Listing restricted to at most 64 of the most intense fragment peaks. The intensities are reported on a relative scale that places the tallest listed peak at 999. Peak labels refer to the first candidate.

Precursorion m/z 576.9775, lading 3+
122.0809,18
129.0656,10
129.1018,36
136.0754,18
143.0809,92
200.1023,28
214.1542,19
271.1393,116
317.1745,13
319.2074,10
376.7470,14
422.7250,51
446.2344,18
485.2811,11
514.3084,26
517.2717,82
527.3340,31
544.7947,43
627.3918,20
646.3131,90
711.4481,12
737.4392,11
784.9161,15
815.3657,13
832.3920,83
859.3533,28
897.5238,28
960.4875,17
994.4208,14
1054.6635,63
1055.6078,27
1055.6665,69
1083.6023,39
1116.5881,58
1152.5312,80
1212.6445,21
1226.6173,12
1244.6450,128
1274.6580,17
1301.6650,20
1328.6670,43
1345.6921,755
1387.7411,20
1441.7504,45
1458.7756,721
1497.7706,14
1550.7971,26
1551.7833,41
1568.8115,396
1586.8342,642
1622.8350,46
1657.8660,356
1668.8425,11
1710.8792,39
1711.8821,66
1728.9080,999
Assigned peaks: 143.0809 is b2, 200.1023 is internal AQ, 271.1393 is b3, 446.2344 is y4, 514.3084 is internal TQRK, 517.2717 is y5, 646.3131 is y6, 784.9161 is y13-H2O++, 815.3657 is y7-NH3, 832.3920 is y7, 897.5238 is b8, 960.4875 is y8, 1055.6078 is a9, 1083.6023 is b9, 1116.5881 is y9, 1212.6445 is b10, 1244.6450 is y10, 1328.6670 is y11-NH3, 1345.6921 is y11, 1441.7504 is y12-NH3, 1458.7756 is y12, 1568.8115 is y13-H2O, 1586.8342 is y13, 1622.8350 is b14-NH3, 1657.8660 is y14, 1728.9080 is precursor
ID: AAQITQRKWEAAREA (firm)
Modified residues: none | Molecular formula: C74H121N25O23 | Theoretical neutral mass: 1727.9067 Da | Precursor error: +2.3 ppm | Explained intensity: 85% | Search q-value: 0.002 | Protein's organism: Homo sapiens | Precursor neutral mass: 1727.911 Da | Residues whose order the peaks leave open: A12-A15

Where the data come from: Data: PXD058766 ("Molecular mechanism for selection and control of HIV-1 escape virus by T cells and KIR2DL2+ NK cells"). The study covers Homo sapiens and Human immunodeficiency virus 1. The sample: strain: CD4.221-C*12:02; material: B lymphoblastoid cells; treatment: HIV-1 NL4-3 infection; genotype: virus wild type; time: 3 days post infection; extract: HLA class I peptides (W6/32 immunoprecipitation); fraction: even fraction pool. Protease treatment was omitted before the peptides were measured. Instrument of acquisition: Q Exactive HF.